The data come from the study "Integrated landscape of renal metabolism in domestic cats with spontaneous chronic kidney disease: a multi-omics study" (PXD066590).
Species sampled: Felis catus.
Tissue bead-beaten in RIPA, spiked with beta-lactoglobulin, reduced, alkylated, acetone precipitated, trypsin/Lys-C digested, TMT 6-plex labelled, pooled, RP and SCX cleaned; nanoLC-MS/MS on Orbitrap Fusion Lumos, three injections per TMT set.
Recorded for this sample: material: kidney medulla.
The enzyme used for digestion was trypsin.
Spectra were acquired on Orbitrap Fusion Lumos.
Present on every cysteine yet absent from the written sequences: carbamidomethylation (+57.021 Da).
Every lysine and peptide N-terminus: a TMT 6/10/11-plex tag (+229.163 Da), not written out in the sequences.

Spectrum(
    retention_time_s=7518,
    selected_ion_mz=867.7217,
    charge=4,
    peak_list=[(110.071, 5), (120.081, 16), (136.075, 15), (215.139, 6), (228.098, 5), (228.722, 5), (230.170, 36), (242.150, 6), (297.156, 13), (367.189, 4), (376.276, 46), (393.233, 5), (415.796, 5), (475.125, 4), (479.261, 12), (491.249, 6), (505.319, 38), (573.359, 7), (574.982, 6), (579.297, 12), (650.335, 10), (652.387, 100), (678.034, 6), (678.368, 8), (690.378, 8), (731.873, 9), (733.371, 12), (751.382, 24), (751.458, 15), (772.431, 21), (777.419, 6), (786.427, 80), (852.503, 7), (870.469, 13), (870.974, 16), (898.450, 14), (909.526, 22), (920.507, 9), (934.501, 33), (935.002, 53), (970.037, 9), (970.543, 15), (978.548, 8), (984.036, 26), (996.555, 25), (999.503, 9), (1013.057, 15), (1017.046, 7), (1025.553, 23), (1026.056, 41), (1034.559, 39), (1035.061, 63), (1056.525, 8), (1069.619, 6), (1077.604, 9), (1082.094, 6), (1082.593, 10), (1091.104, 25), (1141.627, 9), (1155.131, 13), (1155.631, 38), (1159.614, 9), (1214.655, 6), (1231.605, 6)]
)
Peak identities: 120.081 immonium F, 136.075 immonium Y, 215.139 int. TI, 230.170 tag ion, 242.150 int. IQ, 297.156 int. PAQ, 376.276 y1, 393.233 b1, 505.319 y2, 573.359 int. GTGK, 579.297 b3, 650.335 b4, 652.387 y3, 733.371 b5-H2O, 751.382 b5, 751.458 y4, 777.419 b11-H2O++, 786.427 b11++, 852.503 y5, 870.469 b13++, 870.974 b13++ iso1, 898.450 b6, 909.526 y6, 934.501 b14++, 935.002 b14++ iso1, 978.548 y7-H2O, 984.036 b15++, 996.555 y7, 999.503 b7, 1025.553 b16-H2O++, 1026.056 b16-H2O++ iso1, 1034.559 b16++, 1035.061 b16++ iso1, 1056.525 b8, 1082.094 b17-H2O++, 1082.593 b17-NH3++, 1091.104 b17++, 1155.131 b18++, 1159.614 y8
First choice: YGEATFTGTGKPAQVTIQYSGTVFEK
ID confidence: 0.99
Other candidates: n/a
PTMs: only the fixed ones
Formula: C150[13C]12H250N33[15N]3O47
Theoretical neutral mass: 3466.8593 Da
Intensity explained: 79%
Backbone bonds with an ion: 21 of 25
Source protein: Alpha-2-macroglobulin (A2M, A0ABI7YCN6)
Location: 1254-1279
Order taken from the database: G2-E3, T9-K11, P12-A13